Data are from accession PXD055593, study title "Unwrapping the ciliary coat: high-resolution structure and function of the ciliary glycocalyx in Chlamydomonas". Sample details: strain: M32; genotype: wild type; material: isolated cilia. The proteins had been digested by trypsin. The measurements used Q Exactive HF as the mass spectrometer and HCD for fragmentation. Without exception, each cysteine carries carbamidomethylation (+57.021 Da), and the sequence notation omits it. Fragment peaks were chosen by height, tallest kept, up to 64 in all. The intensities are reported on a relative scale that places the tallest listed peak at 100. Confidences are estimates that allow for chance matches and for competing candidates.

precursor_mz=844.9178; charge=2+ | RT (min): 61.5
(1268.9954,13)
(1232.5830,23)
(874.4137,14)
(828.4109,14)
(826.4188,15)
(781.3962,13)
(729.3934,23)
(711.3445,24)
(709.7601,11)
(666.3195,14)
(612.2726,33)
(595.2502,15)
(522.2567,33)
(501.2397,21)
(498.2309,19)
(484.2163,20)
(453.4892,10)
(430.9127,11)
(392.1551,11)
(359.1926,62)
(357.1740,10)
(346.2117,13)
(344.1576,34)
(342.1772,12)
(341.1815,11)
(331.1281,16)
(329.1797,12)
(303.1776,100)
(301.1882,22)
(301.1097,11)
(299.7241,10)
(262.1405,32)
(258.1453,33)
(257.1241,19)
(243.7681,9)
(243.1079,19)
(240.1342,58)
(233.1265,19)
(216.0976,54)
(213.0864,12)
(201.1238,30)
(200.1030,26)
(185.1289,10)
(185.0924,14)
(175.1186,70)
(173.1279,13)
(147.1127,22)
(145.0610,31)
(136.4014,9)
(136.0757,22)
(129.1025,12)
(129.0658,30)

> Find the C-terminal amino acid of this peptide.
Lysine [K].

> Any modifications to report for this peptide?
Negative.

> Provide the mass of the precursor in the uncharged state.
1687.821 Da, found by subtracting 1.00728 from the m/z and multiplying the difference by 2.

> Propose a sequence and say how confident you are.
ISGAQPGSGANQVYPDK
Probability correct: 99%

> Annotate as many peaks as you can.
129.1025	y1-H2O
136.0757	immonium Y
147.1127	y1
173.1279	a2
201.1238	b2
216.0976	int. SGA
240.1342	b3-H2O
243.1079	int. GAN
257.1241	int. GAQ
258.1453	b3
262.1405	y2
301.1882	a4
329.1797	b4
341.1815	y3-H2O
342.1772	int. NQV
344.1576	int. SGAQ
359.1926	y3
484.2163	int. PGSGAN
522.2567	y4
1232.5830	y12